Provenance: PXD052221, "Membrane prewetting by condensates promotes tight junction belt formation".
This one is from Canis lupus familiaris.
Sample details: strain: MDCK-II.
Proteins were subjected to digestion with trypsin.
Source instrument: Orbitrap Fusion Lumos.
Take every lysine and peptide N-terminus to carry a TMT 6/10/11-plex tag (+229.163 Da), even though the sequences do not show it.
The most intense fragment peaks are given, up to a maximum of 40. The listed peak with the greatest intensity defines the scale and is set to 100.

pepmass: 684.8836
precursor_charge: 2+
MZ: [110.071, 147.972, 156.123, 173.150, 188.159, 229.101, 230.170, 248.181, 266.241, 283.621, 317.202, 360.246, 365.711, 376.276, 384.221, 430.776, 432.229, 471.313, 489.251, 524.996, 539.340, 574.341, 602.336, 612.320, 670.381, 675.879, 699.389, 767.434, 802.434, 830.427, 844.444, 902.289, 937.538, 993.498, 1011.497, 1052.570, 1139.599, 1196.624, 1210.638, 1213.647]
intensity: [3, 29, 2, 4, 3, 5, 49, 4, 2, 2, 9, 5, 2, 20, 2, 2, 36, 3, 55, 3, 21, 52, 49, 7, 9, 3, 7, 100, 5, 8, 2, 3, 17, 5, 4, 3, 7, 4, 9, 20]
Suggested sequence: SDGIPMYK [99%]
Modified residues: only the fixed ones; Precursor mass error: +0.1 ppm; Bond coverage: 7 of 7; Protein's organism: Canis lupus; Neutral mass: 1367.753 Da; Residues whose order the peaks leave open: none
Annotated peaks: 229.10 [int. PM]; 230.17 [cleaved tag]; 317.20 [b1+]; 376.28 [y1+]; 384.22 [y4++]; 432.23 [b2+]; 489.25 [b3+]; 539.34 [y2+]; 574.34 [a4+]; 602.34 [b4+]; 670.38 [y3+]; 675.88 [p-H2O++]; 699.39 [b5+]; 767.43 [y4+]; 802.43 [a6+]; 830.43 [b6+]; 937.54 [y6+]; 993.50 [b7+]; 1052.57 [y7+]